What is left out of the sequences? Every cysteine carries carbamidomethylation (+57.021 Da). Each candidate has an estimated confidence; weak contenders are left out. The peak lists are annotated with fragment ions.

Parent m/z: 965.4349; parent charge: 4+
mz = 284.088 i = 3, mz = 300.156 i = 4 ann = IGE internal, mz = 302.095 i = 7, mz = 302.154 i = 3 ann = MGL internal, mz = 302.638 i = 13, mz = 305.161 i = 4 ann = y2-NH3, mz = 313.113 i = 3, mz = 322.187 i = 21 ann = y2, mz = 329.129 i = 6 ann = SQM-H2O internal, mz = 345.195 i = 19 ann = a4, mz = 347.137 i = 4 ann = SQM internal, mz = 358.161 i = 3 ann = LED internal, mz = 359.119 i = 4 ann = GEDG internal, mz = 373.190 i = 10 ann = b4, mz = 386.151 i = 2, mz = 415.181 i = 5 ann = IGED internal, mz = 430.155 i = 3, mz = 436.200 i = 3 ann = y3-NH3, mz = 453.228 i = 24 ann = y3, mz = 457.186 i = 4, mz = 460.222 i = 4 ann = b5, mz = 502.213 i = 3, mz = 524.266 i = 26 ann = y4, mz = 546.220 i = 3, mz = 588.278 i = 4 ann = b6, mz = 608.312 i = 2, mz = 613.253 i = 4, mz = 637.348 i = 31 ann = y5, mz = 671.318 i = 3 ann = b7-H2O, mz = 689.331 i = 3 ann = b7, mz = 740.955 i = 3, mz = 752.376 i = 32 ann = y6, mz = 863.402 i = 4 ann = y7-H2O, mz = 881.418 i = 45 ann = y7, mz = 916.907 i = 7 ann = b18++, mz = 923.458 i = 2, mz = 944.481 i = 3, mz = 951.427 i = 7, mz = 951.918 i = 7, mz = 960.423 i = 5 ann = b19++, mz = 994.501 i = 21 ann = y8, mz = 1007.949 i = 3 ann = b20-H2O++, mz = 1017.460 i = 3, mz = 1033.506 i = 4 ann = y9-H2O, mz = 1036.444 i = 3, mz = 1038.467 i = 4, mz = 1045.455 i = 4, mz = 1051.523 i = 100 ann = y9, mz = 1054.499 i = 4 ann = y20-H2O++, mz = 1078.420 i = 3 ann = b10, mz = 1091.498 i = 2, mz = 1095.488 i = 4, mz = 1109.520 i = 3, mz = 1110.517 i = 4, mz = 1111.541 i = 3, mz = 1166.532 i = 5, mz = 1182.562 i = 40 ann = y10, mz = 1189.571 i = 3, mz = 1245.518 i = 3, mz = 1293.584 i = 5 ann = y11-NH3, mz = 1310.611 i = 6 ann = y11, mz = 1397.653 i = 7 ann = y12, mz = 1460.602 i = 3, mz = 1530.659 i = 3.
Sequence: MGAISQTDCNFAGSHVGVSIGEDGASQMGLEDLAMFR
Conf.: 0.98
Close rivals: none found
Molecular formula: C160H252N46O57S4
Mass error: -0.3 ppm
Share of listed intensity explained: 80%
Backbone bonds with an ion: 18 of 36
Measured neutral mass: 3857.710 Da
Residues the ladder does not order: M1-I4, D8-N10, F11-V18, I20-A25, F36-R37

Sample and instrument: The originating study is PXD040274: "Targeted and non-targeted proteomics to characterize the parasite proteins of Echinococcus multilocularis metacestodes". In terms of species, the sample is from Echinococcus multilocularis. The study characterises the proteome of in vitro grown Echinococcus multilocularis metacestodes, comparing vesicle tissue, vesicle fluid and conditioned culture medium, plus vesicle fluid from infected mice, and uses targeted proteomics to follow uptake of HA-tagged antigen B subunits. Experimental condition: material: metacestode vesicle tissue; method: nanoLC C18, Q Exactive, data-dependent label-free. Proteins were digested with trypsin. These are HCD spectra.